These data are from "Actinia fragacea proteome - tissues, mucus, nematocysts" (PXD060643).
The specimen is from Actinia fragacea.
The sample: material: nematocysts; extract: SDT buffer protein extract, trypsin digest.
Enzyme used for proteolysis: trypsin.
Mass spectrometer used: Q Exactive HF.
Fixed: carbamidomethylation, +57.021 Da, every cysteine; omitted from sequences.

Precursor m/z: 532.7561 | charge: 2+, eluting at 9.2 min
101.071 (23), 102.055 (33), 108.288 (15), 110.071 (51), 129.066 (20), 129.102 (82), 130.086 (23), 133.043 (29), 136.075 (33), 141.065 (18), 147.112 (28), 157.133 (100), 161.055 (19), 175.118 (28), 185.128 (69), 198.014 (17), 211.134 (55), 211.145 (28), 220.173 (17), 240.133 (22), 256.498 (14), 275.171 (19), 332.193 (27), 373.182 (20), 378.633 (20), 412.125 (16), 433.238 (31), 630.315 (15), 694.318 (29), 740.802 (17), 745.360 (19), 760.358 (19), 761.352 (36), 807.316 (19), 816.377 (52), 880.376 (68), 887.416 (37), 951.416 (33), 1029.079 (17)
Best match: LAGENM(ox)TGAGK
Assignment confidence: 99%
PTMs: oxidation on M6; Formula: C42H73N13O17S; Monoisotopic mass: 1063.4968 Da; Precursor mass error: +0.8 ppm; Explained intensity: 53%; Observed mass: 1063.498 Da; Stretches of unproven order: G3-E4, N5-M6, A9-G10
Explained peaks:
| m/z | ion |
|---|---|
| 102.055 | immonium E |
| 129.102 | y1-H2O |
| 130.086 | y1-NH3 |
| 147.112 | y1 |
| 157.133 | a2 |
| 185.128 | b2 |
| 275.171 | y3 |
| 332.193 | y4 |
| 433.238 | y5 |
| 630.315 | y7-CH4SO |
| 694.318 | y7 |
| 816.377 | y9-CH4SO |
| 880.376 | y9 |
| 887.416 | y10-CH4SO |
| 951.416 | y10 |